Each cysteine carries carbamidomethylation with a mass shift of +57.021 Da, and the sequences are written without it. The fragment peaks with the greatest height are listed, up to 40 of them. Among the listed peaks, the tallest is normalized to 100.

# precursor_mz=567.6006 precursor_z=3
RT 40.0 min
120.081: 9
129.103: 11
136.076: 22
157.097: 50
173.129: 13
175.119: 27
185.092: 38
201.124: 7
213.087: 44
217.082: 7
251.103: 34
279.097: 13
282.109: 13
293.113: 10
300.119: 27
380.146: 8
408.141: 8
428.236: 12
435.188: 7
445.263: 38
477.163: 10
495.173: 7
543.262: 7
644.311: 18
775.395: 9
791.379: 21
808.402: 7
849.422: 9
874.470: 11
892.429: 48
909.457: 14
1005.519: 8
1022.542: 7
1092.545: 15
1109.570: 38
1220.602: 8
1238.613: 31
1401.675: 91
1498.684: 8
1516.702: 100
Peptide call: SPDYESITFTDNRR
P(correct): 99%
PTMs: none
Molecular formula: C72H109N21O27
Calculated mass: 1699.7802 Da
Precursor mass error: -0.1 ppm
Explained intensity: 93%
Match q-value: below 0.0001
Protein: Major egg antigen (A0A5K4F2D7)
Stretches of unproven order: S1-P2, F9-D11, N12-R13
Interpreted peaks:
120.081 imm F
136.076 imm Y
157.097 a2
173.129 int SI-CO
175.119 y1
185.092 b2
201.124 int SI
213.087 int PD
217.082 int ES
251.103 int DY-CO
279.097 int DY
282.109 b3-H2O
293.113 int YE
300.119 b3
380.146 int YES
408.141 int DYE
428.236 y3-NH3
445.263 y3
495.173 int DYES
543.262 y4-NH3
644.311 y5-NH3
791.379 y6-NH3
808.402 y6
892.429 y7-NH3
909.457 y7
1005.519 y8-NH3
1022.542 y8
1092.545 y9-NH3
1109.570 y9
1220.602 y10-H2O
1238.613 y10
1401.675 y11
1498.684 y12-H2O
1516.702 y12

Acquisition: The material is from Schistosoma mansoni. Recorded for this sample: material: esophageal fragment; time: adult, 45 days after mouse infection. The peptides come from proteins digested with trypsin.